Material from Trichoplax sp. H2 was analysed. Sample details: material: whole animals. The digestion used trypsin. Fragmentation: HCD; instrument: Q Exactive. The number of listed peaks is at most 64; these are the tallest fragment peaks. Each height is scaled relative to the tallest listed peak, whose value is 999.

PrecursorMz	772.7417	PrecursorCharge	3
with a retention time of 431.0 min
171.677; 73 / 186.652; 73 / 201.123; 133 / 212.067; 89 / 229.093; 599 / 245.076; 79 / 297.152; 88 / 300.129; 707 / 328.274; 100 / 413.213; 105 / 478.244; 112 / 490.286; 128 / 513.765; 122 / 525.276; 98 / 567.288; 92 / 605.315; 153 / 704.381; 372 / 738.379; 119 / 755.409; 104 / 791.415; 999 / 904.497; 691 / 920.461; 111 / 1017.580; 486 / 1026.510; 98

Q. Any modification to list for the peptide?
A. Yes. Mods: carbamidomethylation on C12.

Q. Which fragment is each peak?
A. 490.29 y4, 605.32 y5, 704.38 y6, 791.42 y7, 904.50 y8, 1017.58 y9, 229.09 b2, 300.13 b3, 413.21 b4, 755.41 b8, 1026.51 b11, 212.07 b2-NH3, 567.29 b6-H2O, 738.38 b8-NH3, 201.12 internal-LS, 245.08 internal-DE

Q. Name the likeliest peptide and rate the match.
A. NNAITAAVEAAC(+57.02)LILSVDETIK
ID confidence: very high, 99%
Lower-ranked matches: none

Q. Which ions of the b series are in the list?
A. b2, b3, b4, b8 and b11.

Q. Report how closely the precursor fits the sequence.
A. Calculation gives m/z 772.7420, hence an error of -0.4 ppm.

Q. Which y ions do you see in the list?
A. y4, y5, y6, y7, y8 and y9.

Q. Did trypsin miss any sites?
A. Zero missed sites.